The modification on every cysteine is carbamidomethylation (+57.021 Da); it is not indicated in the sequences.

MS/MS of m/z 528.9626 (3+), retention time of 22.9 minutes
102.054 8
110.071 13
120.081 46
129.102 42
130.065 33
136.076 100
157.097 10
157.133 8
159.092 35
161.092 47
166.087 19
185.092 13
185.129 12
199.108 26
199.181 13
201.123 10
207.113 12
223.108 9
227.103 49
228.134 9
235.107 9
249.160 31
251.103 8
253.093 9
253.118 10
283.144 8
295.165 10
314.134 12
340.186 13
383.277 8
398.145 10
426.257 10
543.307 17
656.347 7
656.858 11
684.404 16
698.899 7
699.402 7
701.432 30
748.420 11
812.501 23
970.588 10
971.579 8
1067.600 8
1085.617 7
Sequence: IIREATKWSPELAA [firm]
Elemental formula: C72H117N19O21; Precursor error: -0.7 ppm; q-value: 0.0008
Assigned peaks: y2 161.092, immonium W 159.092, b7 812.501, b9++ 543.307, b6 684.404, int. PEL 340.186, a2 199.181, int. SPE 314.134, b13++ 748.420, immonium E 102.054, b9-H2O 1067.600, b3 383.277, b11++ 656.347, b9 1085.617

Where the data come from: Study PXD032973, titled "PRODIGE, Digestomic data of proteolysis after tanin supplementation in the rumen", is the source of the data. Source species: Medicago x varia. Peptides from in vitro digestion extracted as in published meat-digestion protocol; identification by high-resolution LC-MS/MS (LTQ Orbitrap Velos, Q Exactive HF), label-free quantitation of peptidomic and proteomic data. The experiment did not involve protease digestion of the sample.